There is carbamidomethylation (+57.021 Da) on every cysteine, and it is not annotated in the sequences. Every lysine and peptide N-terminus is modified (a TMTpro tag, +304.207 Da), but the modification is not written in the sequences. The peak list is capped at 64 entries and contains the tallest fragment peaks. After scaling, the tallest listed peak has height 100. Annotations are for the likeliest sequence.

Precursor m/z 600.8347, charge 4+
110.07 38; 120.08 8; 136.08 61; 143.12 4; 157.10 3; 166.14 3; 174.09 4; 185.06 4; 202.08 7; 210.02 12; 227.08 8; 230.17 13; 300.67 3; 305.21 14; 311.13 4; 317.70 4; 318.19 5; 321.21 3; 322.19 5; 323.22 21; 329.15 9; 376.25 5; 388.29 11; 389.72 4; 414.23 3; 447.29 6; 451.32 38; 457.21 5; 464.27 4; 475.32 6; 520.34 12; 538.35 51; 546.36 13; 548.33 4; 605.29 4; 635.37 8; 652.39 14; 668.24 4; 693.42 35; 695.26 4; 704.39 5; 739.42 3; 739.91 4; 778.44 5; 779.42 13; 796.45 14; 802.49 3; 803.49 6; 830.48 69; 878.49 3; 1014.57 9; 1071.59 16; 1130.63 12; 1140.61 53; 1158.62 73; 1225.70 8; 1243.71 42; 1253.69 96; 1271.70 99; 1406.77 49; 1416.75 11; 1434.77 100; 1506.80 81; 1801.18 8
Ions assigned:
y1 +K 451.32
y2 +S 538.35
y3 +N 652.39
y4 +S 739.42
y5 +G 796.45
b1 +A 376.25
b2 +V 475.32
b3 +A 546.36
b4 +F 693.42
b5 +H 830.48
b6++ +P 464.27
b7 +S 1014.57
b8 +G 1071.59
b9 +S 1158.62
b10 +L 1271.70
b11 +Y 1434.77
y2-H2O 520.34
y3-NH3 635.37
y3-H2O++ 317.70
y3-NH3++ 318.19
y5-H2O 778.44
y5-NH3 779.42
y5-H2O++ 389.72
y6-NH3 878.49
b9-H2O 1140.61
b10-H2O 1253.69
b11-H2O 1416.75
a5 802.49
a9 1130.63
a10 1243.71
a11 1406.77
int(VG) 157.10
int(SN-CO) 174.09
int(SN) 202.08
int(PSGS) 329.15
int(PSGSLY) 605.29
imm H 110.07
imm F 120.08
imm Y 136.08
intact tag 305.21
Assignment: AVAFHPSGSLYAVGSNSK, 0.99
Modified residues: only the fixed ones | Share of listed intensity explained: 82% | Bonds covered: 16 of 17 | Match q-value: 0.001 | Source protein: WD repeat domain 47 (Wdr47, G3V9M3) | Protein positions: 620-637 | Protein's organism: Rattus norvegicus | Order not fixed by the main ion series: A12-V13

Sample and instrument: The sample was obtained from Rattus norvegicus. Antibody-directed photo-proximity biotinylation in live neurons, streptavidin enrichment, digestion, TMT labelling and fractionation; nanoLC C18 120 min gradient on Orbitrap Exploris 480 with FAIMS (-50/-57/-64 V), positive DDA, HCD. Recorded for this sample: material: primary neurons. The digesting enzyme was trypsin. The instrument used was Orbitrap Exploris 480. These are deconvoluted peaks, so an ion of higher charge, the precursor included, can appear at its 1+ m/z.